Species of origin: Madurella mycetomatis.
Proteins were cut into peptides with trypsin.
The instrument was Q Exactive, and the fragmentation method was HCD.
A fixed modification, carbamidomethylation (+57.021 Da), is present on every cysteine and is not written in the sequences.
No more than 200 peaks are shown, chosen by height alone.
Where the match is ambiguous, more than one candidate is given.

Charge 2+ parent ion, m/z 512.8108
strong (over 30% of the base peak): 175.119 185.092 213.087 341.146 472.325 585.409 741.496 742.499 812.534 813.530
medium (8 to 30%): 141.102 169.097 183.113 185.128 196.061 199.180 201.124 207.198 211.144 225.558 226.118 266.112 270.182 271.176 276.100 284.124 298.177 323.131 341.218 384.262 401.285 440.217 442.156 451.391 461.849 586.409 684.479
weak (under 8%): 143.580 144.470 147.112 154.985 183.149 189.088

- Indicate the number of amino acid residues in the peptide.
  It contains 10 residues.

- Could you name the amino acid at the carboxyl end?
  The residue is arginine (R).

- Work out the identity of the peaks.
    175.119 y1+
  401.285 y3+
  472.325 y4+
  585.409 y5+
  684.479 y6+
  741.496 y7+
  812.534 y8+
  213.087 b2+
  284.124 b3+
  341.146 b4+
  440.217 b5+
  271.176 y2-NH3+
  384.262 y3-NH3+
  266.112 b3-H2O+
  323.131 b4-H2O+
  185.092 a2+
  141.102 internal-PA-CO
  169.097 internal-PA
  185.128 internal-IA
  226.118 internal-PAG
  270.182 internal-GVI
  341.218 internal-AGVI
  586.409 y5+ 13C
  742.499 y7+ 13C
  813.530 y8+ 13C

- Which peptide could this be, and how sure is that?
  DPAGVIALLR [very high]

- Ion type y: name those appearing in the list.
  y1, y3, y4, y5, y6, y7 and y8.

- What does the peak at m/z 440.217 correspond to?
  The peak at m/z 440.217 belongs to b5+, i.e. the first 5 residues (DPAGV), charge 1+.

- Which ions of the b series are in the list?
  b2, b3, b4 and b5.